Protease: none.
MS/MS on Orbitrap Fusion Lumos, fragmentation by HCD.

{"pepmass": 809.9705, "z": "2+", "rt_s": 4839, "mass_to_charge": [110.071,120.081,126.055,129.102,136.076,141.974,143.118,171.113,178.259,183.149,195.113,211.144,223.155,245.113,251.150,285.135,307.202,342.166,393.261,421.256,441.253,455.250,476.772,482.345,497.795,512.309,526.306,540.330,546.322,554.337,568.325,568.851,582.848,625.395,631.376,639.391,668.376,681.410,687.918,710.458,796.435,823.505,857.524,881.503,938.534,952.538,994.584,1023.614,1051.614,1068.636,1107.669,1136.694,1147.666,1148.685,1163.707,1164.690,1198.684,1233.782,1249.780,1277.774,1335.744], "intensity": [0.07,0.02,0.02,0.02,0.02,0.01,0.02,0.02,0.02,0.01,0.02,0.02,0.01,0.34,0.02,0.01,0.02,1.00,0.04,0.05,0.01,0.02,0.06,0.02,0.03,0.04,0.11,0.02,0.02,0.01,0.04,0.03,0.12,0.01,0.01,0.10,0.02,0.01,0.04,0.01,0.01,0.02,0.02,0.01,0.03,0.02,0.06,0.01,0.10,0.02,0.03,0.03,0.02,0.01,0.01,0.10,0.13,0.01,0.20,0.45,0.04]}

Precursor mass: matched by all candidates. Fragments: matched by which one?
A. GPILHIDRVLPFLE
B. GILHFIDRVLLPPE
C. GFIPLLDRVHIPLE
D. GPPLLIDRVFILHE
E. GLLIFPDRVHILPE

B
Number of matched b and y ions: 0 for A, 22 for B, 2 for C, 0 for D and 6 for E.

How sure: 0.99
Labelled peaks: 110.07 -> Imm-H | 120.08 -> Imm-F | 143.12 -> a2+ | 171.11 -> b2+ | 183.15 -> LP-CO internal | 195.11 -> PP internal | 211.14 -> LP internal | 223.16 -> LH-CO internal | 245.11 -> y2+ | 251.15 -> LH internal | 285.14 -> HF internal | 342.17 -> y3+ | 393.26 -> a4+ | 421.26 -> b4+ | 455.25 -> y4+ | 476.77 -> b8++ | 482.35 -> RVLL internal | 526.31 -> b9++ | 540.33 -> a5+ | 568.33 -> b5+ | 582.85 -> b10++ | 639.39 -> b11++ | 668.38 -> y11++ | 681.41 -> b6+ | 687.92 -> b12++ | 796.44 -> b7+ | 823.51 -> y7+ | 938.53 -> y8+ | 952.54 -> b8+ | 1023.61 -> a9+ | 1051.61 -> b9+ | 1136.69 -> a10+ | 1147.67 -> b10-NH3+ | 1164.69 -> b10+ | 1198.68 -> y10+ | 1249.78 -> a11+ | 1277.77 -> b11+ | 1335.74 -> y11+